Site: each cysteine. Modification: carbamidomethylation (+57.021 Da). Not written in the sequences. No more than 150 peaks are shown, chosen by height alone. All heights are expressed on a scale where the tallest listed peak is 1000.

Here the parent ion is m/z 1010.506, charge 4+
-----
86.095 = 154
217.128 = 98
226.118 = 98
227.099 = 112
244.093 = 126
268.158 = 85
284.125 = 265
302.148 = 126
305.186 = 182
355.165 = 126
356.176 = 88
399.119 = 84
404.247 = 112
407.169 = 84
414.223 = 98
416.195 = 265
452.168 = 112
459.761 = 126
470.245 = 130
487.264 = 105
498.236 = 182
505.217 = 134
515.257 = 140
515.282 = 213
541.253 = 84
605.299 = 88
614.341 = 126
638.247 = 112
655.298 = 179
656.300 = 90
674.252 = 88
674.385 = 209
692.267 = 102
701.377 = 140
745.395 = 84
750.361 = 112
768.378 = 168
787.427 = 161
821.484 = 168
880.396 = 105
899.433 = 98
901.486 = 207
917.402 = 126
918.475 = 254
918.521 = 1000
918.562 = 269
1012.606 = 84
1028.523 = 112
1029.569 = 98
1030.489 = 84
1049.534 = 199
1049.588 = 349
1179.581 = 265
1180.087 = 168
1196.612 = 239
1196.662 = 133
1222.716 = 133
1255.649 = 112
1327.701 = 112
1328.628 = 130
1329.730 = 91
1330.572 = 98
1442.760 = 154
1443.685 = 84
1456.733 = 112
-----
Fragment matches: 305.186 [y3], 404.247 [y4], 674.385 [y7], 918.521 [y9], 459.761 [y9++], 1049.534 [y10], 1196.612 [y11], 284.125 [b3], 1028.523 [b10], 1328.628 [b12], 901.486 [y9-NH3], 1179.581 [y11-NH3], 638.247 [b7-NH3], 302.148 [int(PFG)], 355.165 [int(PQE)], 416.195 [int(PFGN)], 86.095 [Imm-L/I]
Interpretation: EGPEGANLFIYHLPQEFGDQDLLQMFMPFGNVVSAK (prob. 90%)
Molecular formula: C185H272N44O54S2; Theoretical neutral mass: 4037.9332 Da; Share of listed intensity explained: 38%; Bonds covered: 9 of 35; Precursor neutral mass: 4037.995 Da; Order not fixed by the main ion series: E1-P3, E4-I10, Y11-H12, L13-M25, P28-F29, G30-V32, S34-K36

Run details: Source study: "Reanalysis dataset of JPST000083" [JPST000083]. The biological source of the sample is Homo sapiens. Sample conditions: strain: 414C2 induced pluripotent stem cell line; material: cells. Proteolytic enzyme: trypsin. Instrument | TripleTOF 5600.